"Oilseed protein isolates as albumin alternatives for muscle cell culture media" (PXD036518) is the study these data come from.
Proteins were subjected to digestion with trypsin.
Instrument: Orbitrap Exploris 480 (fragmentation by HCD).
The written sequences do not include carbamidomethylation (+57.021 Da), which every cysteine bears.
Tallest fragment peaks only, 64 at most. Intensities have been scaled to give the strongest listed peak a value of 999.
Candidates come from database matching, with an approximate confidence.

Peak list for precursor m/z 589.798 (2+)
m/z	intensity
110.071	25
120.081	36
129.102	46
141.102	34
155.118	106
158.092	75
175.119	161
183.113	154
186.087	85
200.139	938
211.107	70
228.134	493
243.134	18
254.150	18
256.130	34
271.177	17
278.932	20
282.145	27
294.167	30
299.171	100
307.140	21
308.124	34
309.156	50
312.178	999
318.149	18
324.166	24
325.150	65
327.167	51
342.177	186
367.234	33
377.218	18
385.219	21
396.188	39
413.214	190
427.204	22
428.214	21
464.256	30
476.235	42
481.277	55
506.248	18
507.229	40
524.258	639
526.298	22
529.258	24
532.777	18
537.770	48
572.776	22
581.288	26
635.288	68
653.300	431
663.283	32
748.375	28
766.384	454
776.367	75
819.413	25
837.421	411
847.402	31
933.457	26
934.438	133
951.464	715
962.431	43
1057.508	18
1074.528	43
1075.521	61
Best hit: NLNALEPDHR
Reliability: 99%
Matched intensity: 85%; Backbone bonds with an ion: 9 of 9; Measured neutral mass: 1177.581 Da; Termini: one end was not made by the enzyme; Order not fixed by the main ion series: none
Identified fragments:
mz,ion
312.178,y2
200.139,a2
951.464,y8
524.258,y4
228.134,b2
766.384,y6
653.300,y5
837.421,y7
413.214,b4
342.177,b3
175.119,y1
934.438,y8-NH3
299.171,int. LNA
186.087,int. NA
158.092,y1-NH3
211.107,b2-NH3
635.288,y5-H2O
325.150,b3-NH3
476.235,y8++
507.229,y4-NH3
396.188,b4-NH3
294.167,y2-H2O
748.375,y6-H2O
581.288,precursor-NH3++
933.457,y8-H2O
110.071,imm H
819.413,y7-H2O
324.166,b3-H2O
427.204,y3
526.298,b5
385.219,a4
428.214,int. NALE
532.777,y9++
318.149,y5-H2O++
243.134,int. LE
506.248,y4-H2O